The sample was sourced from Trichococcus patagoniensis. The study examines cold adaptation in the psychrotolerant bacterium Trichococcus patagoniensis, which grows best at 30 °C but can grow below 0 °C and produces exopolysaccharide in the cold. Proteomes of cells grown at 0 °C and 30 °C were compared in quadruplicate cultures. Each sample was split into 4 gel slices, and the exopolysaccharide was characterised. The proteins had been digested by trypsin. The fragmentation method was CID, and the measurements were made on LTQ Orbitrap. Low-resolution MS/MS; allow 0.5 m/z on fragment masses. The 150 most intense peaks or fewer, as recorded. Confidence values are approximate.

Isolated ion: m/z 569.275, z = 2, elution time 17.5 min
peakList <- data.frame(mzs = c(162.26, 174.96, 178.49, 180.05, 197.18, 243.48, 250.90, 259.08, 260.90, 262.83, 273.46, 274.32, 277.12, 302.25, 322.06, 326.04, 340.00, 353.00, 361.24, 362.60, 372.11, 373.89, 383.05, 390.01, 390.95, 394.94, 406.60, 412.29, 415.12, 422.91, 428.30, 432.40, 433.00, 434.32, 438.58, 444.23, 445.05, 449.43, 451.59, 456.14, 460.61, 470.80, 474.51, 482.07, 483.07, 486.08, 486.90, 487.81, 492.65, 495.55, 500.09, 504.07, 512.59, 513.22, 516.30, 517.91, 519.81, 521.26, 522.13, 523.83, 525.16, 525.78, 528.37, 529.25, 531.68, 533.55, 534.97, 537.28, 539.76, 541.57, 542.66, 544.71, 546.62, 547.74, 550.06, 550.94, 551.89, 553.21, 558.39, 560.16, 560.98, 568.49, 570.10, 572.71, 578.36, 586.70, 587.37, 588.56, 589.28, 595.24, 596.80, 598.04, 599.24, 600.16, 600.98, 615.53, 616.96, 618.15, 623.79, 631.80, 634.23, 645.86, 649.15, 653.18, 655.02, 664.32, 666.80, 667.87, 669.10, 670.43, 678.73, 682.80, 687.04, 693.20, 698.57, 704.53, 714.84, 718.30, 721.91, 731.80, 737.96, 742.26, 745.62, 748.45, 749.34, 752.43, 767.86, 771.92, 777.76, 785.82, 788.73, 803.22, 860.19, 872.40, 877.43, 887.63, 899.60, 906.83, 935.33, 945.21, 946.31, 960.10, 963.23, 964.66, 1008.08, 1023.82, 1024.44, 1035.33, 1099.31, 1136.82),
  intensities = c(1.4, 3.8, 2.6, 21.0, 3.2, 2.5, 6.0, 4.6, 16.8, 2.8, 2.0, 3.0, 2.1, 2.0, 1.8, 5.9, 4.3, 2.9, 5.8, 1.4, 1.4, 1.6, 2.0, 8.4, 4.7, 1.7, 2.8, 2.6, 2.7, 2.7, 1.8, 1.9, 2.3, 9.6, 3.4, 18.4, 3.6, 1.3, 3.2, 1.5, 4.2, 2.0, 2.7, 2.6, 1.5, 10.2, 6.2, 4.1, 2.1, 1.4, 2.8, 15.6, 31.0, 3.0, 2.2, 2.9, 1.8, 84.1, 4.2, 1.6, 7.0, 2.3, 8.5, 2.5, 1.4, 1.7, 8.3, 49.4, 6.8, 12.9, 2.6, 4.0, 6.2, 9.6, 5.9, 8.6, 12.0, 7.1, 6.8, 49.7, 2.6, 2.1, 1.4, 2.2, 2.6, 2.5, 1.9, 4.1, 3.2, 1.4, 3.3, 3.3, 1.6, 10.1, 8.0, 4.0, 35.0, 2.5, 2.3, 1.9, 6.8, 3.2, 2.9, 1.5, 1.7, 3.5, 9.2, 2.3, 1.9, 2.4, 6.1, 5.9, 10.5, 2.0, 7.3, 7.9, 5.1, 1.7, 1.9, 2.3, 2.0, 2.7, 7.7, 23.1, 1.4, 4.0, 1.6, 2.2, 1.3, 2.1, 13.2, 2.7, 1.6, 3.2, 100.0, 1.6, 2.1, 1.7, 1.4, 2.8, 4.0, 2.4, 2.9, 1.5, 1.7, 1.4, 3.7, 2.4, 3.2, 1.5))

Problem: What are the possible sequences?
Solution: IM(ox)ENISC(cam)VR (confident, 99%)

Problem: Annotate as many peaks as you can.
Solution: 174.96 [y1], 434.32 [y3], 521.26 [y4], 634.23 [y5], 748.45 [y6], 877.43 [y7], 1024.44 [y8], 512.59 [y8^2], 260.90 [b2], 390.01 [b3], 504.07 [b4], 616.96 [b5], 963.23 [b8], 486.08 [b4-H2O], 600.16 [b5-NH3], 946.31 [b8-NH3], 560.16 [prec-H2O^2], 522.13 [y4 M+1], 618.15 [b5 M+1], 749.34 [y6 M+1]

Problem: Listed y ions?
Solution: y1, y3, y4, y5, y6, y7 and y8.

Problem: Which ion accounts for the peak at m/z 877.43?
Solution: The signal at m/z 877.43 corresponds to y7, namely the last 7 residues (ENISCVR), charge 1+.

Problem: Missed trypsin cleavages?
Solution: Missed sites: 0.